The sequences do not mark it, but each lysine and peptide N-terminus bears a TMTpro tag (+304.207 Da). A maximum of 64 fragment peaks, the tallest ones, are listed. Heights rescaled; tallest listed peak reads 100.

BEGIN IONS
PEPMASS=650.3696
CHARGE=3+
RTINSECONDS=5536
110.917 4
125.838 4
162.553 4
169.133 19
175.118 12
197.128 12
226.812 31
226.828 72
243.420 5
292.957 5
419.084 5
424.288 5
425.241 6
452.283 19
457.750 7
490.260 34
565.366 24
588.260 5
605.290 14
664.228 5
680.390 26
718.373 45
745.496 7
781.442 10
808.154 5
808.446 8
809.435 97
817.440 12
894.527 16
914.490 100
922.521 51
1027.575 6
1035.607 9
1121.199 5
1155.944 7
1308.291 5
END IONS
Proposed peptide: FIN[Deamidated]ELLPVIDSLDR (prob. 99%)
PTMs: deamidation on N3
Formula: C83[13C]7H146N18[15N]2O27
Theoretical neutral mass: 1948.0842 Da
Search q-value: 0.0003
Observed mass: 1948.087 Da
Residues the ladder does not order: S11-D13
Explained peaks:
* 914.49 = y8
* 809.44 = b4
* 922.52 = b5
* 718.37 = y6
* 490.26 = y4
* 680.39 = b3
* 565.37 = b2
* 169.13 = int PV-28
* 452.28 = b1
* 894.53 = a5
* 605.29 = y5
* 175.12 = y1
* 817.44 = y7
* 197.13 = int PV
* 781.44 = a4
* 1035.61 = b6
* 457.75 = y8^2
* 1027.58 = y9
* 425.24 = int PVID
* 424.29 = a1
* 588.26 = y5-17

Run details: Digest: trypsin. These spectra were measured on Orbitrap Fusion Lumos.